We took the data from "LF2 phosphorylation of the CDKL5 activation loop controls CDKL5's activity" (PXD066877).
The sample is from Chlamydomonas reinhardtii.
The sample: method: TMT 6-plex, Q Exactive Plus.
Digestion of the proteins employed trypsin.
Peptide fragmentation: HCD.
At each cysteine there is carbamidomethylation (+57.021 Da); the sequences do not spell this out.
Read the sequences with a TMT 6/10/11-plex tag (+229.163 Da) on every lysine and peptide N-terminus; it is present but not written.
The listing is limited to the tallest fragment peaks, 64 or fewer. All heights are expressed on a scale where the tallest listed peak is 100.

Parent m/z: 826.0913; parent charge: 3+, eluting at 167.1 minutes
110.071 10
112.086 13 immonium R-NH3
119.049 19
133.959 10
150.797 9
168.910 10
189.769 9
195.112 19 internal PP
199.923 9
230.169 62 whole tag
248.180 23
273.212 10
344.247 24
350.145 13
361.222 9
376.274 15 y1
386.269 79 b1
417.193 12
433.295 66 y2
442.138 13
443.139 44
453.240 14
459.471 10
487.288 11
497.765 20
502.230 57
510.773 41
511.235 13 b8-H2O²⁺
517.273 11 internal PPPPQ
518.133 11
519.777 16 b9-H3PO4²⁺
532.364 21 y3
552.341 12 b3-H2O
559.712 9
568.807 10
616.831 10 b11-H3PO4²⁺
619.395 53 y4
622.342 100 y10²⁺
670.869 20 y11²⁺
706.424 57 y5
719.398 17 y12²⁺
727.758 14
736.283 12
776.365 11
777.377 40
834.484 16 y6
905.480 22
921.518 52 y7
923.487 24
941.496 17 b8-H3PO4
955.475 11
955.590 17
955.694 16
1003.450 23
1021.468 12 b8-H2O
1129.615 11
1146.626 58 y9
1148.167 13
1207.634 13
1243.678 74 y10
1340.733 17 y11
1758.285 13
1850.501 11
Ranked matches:
1. RPSGSGST[+79.9663]PPPPQSQSSVGK (prob. 35%)
2. RPS[+79.9663]GSGSTPPPPQSQSSVGK (prob. 30%)
3. RPSGS[+79.9663]GSTPPPPQSQSSVGK (prob. 20%)
4. RPSGSGS[+79.9663]TPPPPQSQSSVGK (prob. 15%)
The fragments leave the site open.
Species: Chlamydomonas reinhardtii
Precursor neutral mass: 2475.252 Da